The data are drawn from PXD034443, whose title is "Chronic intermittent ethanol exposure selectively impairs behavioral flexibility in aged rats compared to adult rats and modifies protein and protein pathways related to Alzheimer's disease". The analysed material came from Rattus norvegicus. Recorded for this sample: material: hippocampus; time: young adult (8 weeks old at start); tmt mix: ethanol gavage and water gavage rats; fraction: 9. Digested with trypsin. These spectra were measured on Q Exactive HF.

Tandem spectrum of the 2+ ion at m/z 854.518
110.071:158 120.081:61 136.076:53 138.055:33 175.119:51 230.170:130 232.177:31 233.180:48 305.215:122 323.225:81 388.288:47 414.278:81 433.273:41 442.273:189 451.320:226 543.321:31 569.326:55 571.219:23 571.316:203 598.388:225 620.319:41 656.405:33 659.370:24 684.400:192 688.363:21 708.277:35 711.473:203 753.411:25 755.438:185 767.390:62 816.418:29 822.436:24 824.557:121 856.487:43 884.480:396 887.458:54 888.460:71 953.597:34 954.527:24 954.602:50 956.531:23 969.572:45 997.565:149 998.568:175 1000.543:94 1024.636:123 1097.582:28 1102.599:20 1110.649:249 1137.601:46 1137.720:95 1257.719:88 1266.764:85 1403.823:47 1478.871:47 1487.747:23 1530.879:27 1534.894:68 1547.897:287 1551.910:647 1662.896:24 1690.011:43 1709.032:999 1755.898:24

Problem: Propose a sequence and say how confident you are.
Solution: [TMTpro]-HELAEIIFK[TMTpro] - 99%

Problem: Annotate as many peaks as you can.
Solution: y1 (451.32), y2 (598.39), y3 (711.47), y4 (824.56), y5 (953.60), y6 (1024.64), y7 (1137.72), y8 (1266.76), b1 (442.27), b2 (571.32), b3 (684.40), b4 (755.44), b5 (884.48), b6 (997.57), b7 (1110.65), b8 (1257.72), a1 (414.28), a2 (543.32), a3 (656.41), a5 (856.49), a6 (969.57), H immonium (110.07), F immonium (120.08), whole tag (305.22), b6 iso1 (998.57)

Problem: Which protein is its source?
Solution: Small ribosomal subunit protein uS17m (Mrps17, A6J0Q4), residues 79 to 87.

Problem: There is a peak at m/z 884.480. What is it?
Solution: The peak at m/z 884.480 is the ion b5, which here means the first 5 residues (HELAE), charge 1+.

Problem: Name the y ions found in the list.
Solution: y1, y2, y3, y4, y5, y6, y7 and y8.

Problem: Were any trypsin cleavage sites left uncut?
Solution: None were missed.